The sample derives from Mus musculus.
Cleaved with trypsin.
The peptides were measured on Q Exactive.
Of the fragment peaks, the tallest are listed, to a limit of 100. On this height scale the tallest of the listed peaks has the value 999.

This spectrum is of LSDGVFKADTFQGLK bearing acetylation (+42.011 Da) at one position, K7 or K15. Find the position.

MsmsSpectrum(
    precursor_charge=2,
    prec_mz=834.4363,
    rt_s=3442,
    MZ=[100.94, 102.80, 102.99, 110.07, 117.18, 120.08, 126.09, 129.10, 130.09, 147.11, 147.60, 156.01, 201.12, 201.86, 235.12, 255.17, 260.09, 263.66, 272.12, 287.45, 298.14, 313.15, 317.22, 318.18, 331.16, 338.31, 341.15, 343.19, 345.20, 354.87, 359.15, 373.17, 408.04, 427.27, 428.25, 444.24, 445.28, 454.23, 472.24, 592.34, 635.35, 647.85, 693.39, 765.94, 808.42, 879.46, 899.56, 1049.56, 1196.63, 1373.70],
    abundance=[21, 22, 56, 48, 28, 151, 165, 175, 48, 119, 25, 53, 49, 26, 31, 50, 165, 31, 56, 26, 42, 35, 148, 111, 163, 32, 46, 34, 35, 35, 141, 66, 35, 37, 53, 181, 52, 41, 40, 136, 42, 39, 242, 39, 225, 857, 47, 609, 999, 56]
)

With the modification at K7, the peptide reads LSDGVFK[+42.0106]ADTFQGLK. The ion evidence from y6 at 693.39, y7 at 808.42 and y8 at 879.46 matches a modified K7 and not a modification on K15.

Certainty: secure
Peaks accounted for: 120.08 imm. F | 126.09 imm. K(ac)-NH3 | 129.10 y1-H2O | 130.09 y1-NH3 | 147.11 y1 | 201.12 b2 | 260.09 int(SDG) | 272.12 int(DGV) | 298.14 b3-H2O | 317.22 y3 | 318.18 int(FK[+42.0106]) | 359.15 int(SDGV) | 373.17 b4 | 427.27 y4-H2O | 428.25 y4-NH3 | 444.24 a5 | 445.28 y4 | 454.23 b5-H2O | 472.24 b5 | 592.34 y5 | 693.39 y6 | 808.42 y7 | 879.46 y8 | 1049.56 y9 | 1196.63 y10